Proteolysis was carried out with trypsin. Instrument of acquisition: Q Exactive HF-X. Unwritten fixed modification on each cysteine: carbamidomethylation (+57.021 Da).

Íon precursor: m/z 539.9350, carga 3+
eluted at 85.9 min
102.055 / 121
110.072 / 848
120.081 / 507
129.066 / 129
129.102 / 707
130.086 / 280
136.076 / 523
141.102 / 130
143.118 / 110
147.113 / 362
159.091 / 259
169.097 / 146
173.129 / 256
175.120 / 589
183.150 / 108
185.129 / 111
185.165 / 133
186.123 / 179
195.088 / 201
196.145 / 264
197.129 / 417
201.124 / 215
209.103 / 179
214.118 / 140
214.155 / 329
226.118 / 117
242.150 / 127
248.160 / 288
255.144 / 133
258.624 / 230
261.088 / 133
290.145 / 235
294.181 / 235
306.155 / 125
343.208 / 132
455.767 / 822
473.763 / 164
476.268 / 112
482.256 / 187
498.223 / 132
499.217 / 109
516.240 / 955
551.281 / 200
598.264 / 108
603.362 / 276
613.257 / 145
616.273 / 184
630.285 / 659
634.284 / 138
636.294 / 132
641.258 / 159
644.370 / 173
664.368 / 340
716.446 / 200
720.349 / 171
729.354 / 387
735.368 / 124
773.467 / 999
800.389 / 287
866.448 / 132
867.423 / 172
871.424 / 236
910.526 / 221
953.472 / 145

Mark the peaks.
y1	175.12
y2	290.15
y4	516.24
y4++	258.62
y5	630.29
y6	729.35
y7	800.39
y8	871.42
b6	634.28
y4-H2O	498.22
y4-NH3	499.22
y5-NH3	613.26
b6-H2O	616.27
internal AAV	242.15
E immonium	102.06

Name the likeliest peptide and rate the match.
1. TTSCLALAAVNPEDR [99%]

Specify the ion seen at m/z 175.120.
The annotation at m/z 175.120 is y1, which stands for the last residue (R), charge 1+.

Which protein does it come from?
60S ribosomal protein L7a (DPMN_156138, A0A9D4J7A4, Dreissena polymorpha), residues 198 to 212.

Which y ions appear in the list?
y1, y2, y4, y5, y6, y7 and y8.

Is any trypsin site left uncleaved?
Missed cleavages: none.